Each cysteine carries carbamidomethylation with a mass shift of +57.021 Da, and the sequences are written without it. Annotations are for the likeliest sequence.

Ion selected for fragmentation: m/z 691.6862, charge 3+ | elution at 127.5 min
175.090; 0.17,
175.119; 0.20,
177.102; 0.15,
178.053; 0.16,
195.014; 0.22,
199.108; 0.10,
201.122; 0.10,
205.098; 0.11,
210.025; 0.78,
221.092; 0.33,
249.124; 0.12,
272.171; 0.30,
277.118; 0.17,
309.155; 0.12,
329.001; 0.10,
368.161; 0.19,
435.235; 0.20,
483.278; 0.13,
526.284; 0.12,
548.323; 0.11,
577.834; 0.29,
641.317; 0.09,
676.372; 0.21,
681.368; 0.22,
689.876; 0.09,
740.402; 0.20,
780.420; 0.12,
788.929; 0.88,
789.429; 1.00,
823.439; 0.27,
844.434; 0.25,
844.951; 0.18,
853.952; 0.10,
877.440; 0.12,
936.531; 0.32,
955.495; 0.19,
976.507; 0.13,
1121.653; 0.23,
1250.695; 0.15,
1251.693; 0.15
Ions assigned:
175.119,y1
272.171,y2
435.235,y3
548.323,y4
676.372,y5
823.439,y6
936.531,y7
1121.653,y9
1250.695,y10
689.876,y11^2
740.402,y12^2
788.929,y13^2
955.495,y16^2
221.092,b2
368.161,b3
681.368,y11-NH3^2
780.420,y13-NH3^2
177.102,int GF-CO
199.108,int PT
205.098,int GF
249.124,int FE-CO
277.118,int FE
789.429,y13^2+i
1251.693,y10+i
Putative peptide: YGFEPTQEGKLFQLYPR - 99%
Elemental formula: C98H141N23O27
Explained intensity: 66%
Bonds covered: 15 of 16
Species: Homo sapiens
Precursor neutral mass: 2072.037 Da
Order not fixed by the main ion series: G9-K10

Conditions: Species listed for the study: Homo sapiens and Mus musculus. Digestion was done with trypsin. What were the spectra measured on? Q Exactive.